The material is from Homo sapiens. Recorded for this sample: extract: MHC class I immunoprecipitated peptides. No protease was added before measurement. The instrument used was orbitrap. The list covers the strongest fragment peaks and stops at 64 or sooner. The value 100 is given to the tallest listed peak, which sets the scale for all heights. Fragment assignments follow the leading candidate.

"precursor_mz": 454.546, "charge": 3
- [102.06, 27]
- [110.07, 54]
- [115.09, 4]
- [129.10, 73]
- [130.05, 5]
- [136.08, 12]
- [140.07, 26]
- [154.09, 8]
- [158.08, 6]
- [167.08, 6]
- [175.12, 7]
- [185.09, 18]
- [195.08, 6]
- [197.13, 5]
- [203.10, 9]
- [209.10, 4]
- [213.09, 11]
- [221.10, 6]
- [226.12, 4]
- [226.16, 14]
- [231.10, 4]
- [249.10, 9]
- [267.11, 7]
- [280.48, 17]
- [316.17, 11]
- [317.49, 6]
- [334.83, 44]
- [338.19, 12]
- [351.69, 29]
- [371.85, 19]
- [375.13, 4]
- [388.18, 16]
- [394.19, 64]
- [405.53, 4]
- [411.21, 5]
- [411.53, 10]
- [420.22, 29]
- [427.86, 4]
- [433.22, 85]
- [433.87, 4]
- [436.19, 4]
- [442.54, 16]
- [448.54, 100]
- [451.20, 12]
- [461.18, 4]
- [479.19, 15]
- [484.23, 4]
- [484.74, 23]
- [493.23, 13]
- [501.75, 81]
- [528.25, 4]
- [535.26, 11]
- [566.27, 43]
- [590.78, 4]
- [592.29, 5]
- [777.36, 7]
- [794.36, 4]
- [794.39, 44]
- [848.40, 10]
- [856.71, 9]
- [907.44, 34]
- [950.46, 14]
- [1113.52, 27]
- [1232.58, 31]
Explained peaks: y2 = 338.19 | y6 = 794.39 | y7++ = 433.22 | y8++ = 501.75 | y8+++ = 334.83 | y9++ = 566.27 | y10 = 1232.58 | y10+++ = 411.53 | b2 = 231.10 | b4++ = 249.10 | b10++ = 590.78 | y3-NH3 = 436.19 | y4-NH3 = 592.29 | y7-NH3 = 848.40 | y8-NH3++ = 493.23 | y9-H2O = 1113.52 | b2-H2O = 213.09 | b4-H2O = 479.19 | a1 = 102.06 | a2 = 203.10 | p-H2O+++ = 448.54 | int(HA) = 209.10 | int(EH) = 267.11 | int(HAGQ) = 394.19 | imm(H) = 110.07 | imm(Y) = 136.08
Sequences that fit:
* ETEHAGQRDRY (99%)
Backbone bonds with an ion: 7 of 10
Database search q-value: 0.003
Protein match: YLP motif-containing protein 1 (YLPM1, P49750)
Position in protein: 1676-1686
Residues the ladder does not order: G6-D9